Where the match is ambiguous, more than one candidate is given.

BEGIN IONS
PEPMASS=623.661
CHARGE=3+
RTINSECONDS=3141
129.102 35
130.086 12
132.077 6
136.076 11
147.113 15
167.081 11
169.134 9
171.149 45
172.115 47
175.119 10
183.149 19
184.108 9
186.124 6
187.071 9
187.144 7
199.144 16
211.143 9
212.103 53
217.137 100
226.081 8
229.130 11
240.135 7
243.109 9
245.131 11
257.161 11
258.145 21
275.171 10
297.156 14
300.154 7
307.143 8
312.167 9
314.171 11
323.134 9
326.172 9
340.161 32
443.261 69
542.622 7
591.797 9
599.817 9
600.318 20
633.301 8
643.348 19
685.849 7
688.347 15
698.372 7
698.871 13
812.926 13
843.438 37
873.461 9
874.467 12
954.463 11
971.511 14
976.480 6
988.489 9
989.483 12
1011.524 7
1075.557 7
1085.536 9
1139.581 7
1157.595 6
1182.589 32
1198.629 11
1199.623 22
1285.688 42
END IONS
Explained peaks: 217.137 = a2, 443.261 = y4, 1285.688 = y11, 129.102 = y1-H2O, 340.161 = internal-PNQ, 258.145 = y2-NH3, 643.348 = y11++, 147.113 = y1, 297.156 = internal-PAQ, 812.926 = y14++, 698.871 = y12-NH3++, 130.086 = y1-NH3, 245.131 = b2, 257.161 = y2-H2O, 275.171 = y2, 698.372 = y12-H2O++, 1075.557 = y9, 976.480 = y8
Match: MIPNQPIVFRDDPAQK (0.90)
Modifications: none | Elemental formula: C83H133N23O24S | Theoretical neutral mass: 1867.9615 Da | Backbone bonds with an ion: 7 of 15 | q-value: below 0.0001 | Taxon: Dreissena polymorpha | Precursor neutral mass: 1867.961 Da

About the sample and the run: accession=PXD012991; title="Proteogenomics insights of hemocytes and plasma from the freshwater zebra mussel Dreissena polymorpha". Sample: Dreissena polymorpha. Proteogenomic study of zebra mussel hemolymph combining RNA-seq-derived protein databases with shotgun proteomics to discover immune proteins in hemocytes and plasma. Four hemolymph-derived protein samples were analysed. Protein cleavage by trypsin. For these measurements the instrument was Q Exactive.